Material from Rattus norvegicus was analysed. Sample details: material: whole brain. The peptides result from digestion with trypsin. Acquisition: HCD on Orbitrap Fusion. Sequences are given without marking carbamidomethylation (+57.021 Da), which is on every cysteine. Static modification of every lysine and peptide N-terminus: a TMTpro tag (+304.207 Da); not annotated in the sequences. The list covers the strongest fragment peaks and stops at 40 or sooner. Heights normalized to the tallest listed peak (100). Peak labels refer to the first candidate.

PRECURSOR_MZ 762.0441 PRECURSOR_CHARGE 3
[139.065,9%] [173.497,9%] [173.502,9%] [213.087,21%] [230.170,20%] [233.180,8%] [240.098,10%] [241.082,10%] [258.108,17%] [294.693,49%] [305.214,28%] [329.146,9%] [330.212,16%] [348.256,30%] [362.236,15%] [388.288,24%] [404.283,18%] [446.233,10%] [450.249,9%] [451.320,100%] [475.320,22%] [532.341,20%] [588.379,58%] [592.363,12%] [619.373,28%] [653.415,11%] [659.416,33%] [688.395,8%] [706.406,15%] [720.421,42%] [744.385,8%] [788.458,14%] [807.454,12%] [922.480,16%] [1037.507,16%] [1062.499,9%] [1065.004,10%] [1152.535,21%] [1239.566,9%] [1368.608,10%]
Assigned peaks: y1 451.320; y2 588.379; y2++ 294.693; y3 659.416; b4 619.373; whole tag 305.214; b2 475.320; b9 1152.535; b3 532.341; int EQ 258.108; y3++ 330.212; b8 1037.507; b7 922.480; b1 362.236; b5 706.406; y4 788.458; b6 807.454; int EQ-H2O 240.098; b11 1368.608; b10 1239.566; y5-NH3++ 450.249; int QEA 329.146; b5-H2O 688.395
ID: GLGSSTDDDSEQEAHK
Match probability: 99%
Modifications: only the fixed ones; Precursor error: -0.3 ppm; Explained intensity: 67%; Cleavages seen: 15 of 15